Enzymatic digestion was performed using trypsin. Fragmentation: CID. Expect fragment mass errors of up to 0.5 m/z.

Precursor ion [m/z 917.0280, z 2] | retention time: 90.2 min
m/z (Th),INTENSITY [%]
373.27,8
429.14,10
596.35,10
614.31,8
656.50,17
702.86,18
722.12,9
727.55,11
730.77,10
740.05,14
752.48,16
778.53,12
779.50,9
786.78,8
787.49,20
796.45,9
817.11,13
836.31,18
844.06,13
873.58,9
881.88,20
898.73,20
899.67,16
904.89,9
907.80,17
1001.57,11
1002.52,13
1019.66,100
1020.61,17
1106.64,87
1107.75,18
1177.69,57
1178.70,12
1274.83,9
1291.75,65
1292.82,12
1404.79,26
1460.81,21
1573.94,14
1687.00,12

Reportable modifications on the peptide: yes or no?
The answer is no.

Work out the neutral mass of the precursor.
1832.041 Da, where the mass equals 2 times (m/z − 1.00728).

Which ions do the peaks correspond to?
373.27 y3
656.50 y6
1019.66 y9
1106.64 y10
1177.69 y11
1291.75 y12
1404.79 y13
702.86 y13 2+
752.48 y14 2+
817.11 y15 2+
429.14 b4
727.55 b7
1460.81 b14
1573.94 b15
787.49 b15 2+
1687.00 b16
844.06 b16 2+
1001.57 y9-H2O
1274.83 y12-NH3
796.45 b8-H2O
1020.61 y9 isotope
1107.75 y10 isotope
1178.70 y11 isotope
1292.82 y12 isotope

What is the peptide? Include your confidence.
ISEVLNASPHEGLILLK (0.99)

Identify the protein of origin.
Transcriptional regulator, GntR family protein (NWMN_1186, A0A0H3K8E7), residues 190 to 206.

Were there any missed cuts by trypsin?
No.

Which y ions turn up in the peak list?
y3, y6, y9, y10, y11, y12, y13, y14 and y15.

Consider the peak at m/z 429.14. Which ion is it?
The peak at m/z 429.14 belongs to b4, i.e. the first 4 residues (ISEV), charge 1+.